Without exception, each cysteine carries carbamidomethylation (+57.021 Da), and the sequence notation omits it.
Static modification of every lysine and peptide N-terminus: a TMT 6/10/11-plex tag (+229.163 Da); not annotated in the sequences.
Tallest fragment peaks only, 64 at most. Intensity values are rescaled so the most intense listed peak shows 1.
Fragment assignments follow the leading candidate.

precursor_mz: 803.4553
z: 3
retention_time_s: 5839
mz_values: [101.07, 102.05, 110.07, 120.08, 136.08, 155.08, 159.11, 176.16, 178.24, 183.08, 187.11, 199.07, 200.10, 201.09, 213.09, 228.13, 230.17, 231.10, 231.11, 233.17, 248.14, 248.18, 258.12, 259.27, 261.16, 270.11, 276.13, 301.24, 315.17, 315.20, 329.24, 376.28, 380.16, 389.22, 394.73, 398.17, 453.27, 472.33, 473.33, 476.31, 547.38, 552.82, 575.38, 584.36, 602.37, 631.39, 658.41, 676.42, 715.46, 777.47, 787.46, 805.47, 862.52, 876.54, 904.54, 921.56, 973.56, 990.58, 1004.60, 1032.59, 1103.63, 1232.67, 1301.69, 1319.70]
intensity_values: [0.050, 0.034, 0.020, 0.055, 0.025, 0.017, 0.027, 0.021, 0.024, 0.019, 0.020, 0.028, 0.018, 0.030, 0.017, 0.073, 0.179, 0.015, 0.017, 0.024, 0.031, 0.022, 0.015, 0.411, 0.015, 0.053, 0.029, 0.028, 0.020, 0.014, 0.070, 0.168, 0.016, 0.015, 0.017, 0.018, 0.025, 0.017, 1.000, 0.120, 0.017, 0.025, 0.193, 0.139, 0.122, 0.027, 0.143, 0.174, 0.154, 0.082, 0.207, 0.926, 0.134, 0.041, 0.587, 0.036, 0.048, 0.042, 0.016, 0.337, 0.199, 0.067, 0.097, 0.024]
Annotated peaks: 473.33: y2; 805.47: b5; 904.54: b6; 1032.59: b7; 787.46: b5-H2O; 1103.63: b8; 575.38: b3; 230.17: intact tag; 676.42: b4; 376.28: y1; 715.46: y4; 658.41: b4-H2O; 584.36: y3-H2O; 862.52: y5; 602.37: y3; 476.31: b2; 1301.69: b10-H2O; 777.47: a5; 228.13: VQ internal; 329.24: b1; 1232.67: b9; 120.08: immonium F; 101.07: immonium Q; 973.56: y6-NH3; 990.58: y6; 876.54: a6; 102.05: immonium E; 248.14: QF-CO internal; 201.09: AE internal; 276.13: QF internal; 301.24: a1; 159.11: SV-CO internal; 1319.70: b10; 233.17: FL-CO internal; 315.17: SVQ internal; 187.11: SV internal; 183.08: AE-H2O internal; 200.10: QA internal; 547.38: a3; 213.09: TE-H2O internal; 1004.60: a7; 389.22: QFL internal; 231.10: TE internal; 261.16: FL internal
Peptide matches:
  VFVTEVQAESVQFLEPK (confidence 99%)
Molecular formula: C106[13C]8H180N22[15N]2O32
Cleavages seen: 16 of 16
Measured neutral mass: 2407.344 Da

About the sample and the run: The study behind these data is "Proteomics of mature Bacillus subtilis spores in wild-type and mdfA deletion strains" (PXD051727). The analysed material came from Bacillus subtilis PY79. Experimental condition: strain: PY79; material: mature spores; extract: high pH reversed-phase peptide fraction; fraction: 5. Proteins were digested with trypsin. Measurements were performed with Orbitrap Fusion as the instrument.